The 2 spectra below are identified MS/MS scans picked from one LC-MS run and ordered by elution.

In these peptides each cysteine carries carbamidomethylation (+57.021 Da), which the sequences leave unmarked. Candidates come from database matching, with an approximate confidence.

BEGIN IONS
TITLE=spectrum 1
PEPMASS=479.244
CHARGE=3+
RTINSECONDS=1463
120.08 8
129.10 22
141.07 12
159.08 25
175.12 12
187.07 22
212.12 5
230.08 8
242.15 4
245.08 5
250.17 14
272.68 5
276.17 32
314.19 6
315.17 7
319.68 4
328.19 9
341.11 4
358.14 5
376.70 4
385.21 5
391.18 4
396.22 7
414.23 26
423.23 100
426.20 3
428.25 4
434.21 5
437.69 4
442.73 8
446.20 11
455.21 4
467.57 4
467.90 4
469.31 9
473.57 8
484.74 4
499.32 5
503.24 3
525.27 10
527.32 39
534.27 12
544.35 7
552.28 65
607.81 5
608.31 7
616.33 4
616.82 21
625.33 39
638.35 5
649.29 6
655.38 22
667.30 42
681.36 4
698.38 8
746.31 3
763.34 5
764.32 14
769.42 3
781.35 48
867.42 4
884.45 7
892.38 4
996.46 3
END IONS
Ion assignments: 175.12 -> y1 +R; 276.17 -> y2 +T; 423.23 -> y3 +F; 212.12 -> y3++; 552.28 -> y4 +E; 667.30 -> y5 +D; 781.35 -> y6 +N; 391.18 -> y6++; 455.21 -> y7++ +Q; 625.33 -> y10++ +KVL; 187.07 -> b2 +GE; 315.17 -> b3 +K; 414.23 -> b4 +V; 527.32 -> b5 +L; 655.38 -> b6 +Q; 328.19 -> b6++; 769.42 -> b7 +N; 385.21 -> b7++; 884.45 -> b8 +D; 442.73 -> b8++; 534.27 -> y4-H2O; 649.29 -> y5-H2O; 763.34 -> y6-H2O; 764.32 -> y6-NH3; 892.38 -> y7-NH3; 446.20 -> y7-H2O++; 503.24 -> y8-NH3++; 616.33 -> y10-H2O++; 616.82 -> y10-NH3++; 396.22 -> b4-H2O; 638.35 -> b6-NH3; 319.68 -> b6-NH3++; 376.70 -> b7-NH3++; 867.42 -> b8-NH3; 434.21 -> b8-NH3++; 996.46 -> b9-NH3; 159.08 -> a2; 499.32 -> a5; 473.57 -> p-NH3+++; 230.08 -> internal ND; 242.15 -> internal LQ; 245.08 -> internal DE; 358.14 -> internal QND; 469.31 -> internal KVLQ; 120.08 -> immonium F
Proposed sequence: GEKVLQNDEFTR (prob. 0.99)
Order not fixed by the main ion series: G1-E2

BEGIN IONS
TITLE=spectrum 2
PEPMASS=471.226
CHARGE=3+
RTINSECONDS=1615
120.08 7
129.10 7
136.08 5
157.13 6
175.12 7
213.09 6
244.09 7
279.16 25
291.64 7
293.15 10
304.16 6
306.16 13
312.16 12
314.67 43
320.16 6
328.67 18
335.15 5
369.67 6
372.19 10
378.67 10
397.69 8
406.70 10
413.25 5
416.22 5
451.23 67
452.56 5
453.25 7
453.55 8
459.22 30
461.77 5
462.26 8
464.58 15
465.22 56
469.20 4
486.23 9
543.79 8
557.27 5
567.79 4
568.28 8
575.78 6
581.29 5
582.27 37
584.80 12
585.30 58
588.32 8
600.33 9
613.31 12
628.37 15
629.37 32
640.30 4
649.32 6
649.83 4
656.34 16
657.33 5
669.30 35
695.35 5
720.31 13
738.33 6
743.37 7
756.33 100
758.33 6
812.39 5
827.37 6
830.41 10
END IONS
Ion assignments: 175.12 -> y1 +R; 304.16 -> y2 +E; 451.23 -> y3 +F; 582.27 -> y4 +M; 291.64 -> y4++; 669.30 -> y5 +S; 335.15 -> y5++; 756.33 -> y6 +S; 378.67 -> y6++; 827.37 -> y7 +A; 584.80 -> y10++ +KNV; 649.32 -> y11++ +E; 244.09 -> b2 +NE; 372.19 -> b3 +K; 486.23 -> b4 +N; 585.30 -> b5 +V; 293.15 -> b5++; 656.34 -> b6 +A; 328.67 -> b6++; 743.37 -> b7 +S; 830.41 -> b8 +S; 738.33 -> y6-H2O; 369.67 -> y6-H2O++; 575.78 -> y10-H2O++; 640.30 -> y11-H2O++; 469.20 -> b4-NH3; 568.28 -> b5-NH3; 320.16 -> b6-NH3++; 812.39 -> b8-H2O; 406.70 -> b8-H2O++; 465.22 -> p-H2O+++; 413.25 -> internal KNVA; 120.08 -> immonium F
Proposed sequence: NEKNVASSMFER (prob. 0.99)
Order not fixed by the main ion series: none

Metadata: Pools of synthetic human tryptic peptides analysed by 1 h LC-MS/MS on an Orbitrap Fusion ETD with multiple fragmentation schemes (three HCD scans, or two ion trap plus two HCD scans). The peptide ions were fragmented by HCD. Material: synthetic peptides.